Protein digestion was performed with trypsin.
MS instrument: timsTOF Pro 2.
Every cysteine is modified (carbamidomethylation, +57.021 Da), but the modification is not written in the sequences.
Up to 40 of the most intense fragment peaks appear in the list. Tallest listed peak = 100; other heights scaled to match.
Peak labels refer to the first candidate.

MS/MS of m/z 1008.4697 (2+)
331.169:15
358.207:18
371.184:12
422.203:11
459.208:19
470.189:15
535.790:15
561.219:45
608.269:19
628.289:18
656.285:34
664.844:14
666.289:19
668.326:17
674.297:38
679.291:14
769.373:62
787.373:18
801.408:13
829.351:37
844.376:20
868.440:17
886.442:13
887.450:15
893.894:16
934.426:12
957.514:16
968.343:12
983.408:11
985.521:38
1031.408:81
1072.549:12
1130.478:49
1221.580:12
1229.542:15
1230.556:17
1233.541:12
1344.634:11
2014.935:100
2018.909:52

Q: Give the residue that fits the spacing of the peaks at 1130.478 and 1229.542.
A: The observed gap, 99.064, agrees with the residue mass of valine (V), 99.068.

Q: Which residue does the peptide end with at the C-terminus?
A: Arginine, R.

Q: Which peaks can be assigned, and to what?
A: 459.208 b4; 656.285 b6-18; 666.289 y5; 674.297 b6; 769.373 b7-18; 787.373 b7; 829.351 y6; 868.440 b8-18; 886.442 b8; 985.521 b9; 1031.408 y8; 1072.549 b10; 1130.478 y9; 1229.542 y10; 1230.556 y10 iso1

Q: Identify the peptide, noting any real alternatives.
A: TDIEQSIVVSDYTQM[+15.9949]DR
Reliability: firm

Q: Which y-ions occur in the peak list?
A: y5, y6, y8, y9 and y10.

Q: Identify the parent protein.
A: T-complex protein 1 subunit delta (CCT4, Q9LV21), residues 256 to 272 (shared; other genes: 1).

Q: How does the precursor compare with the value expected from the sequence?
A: Calc. m/z 1008.4650, error +4.7 ppm.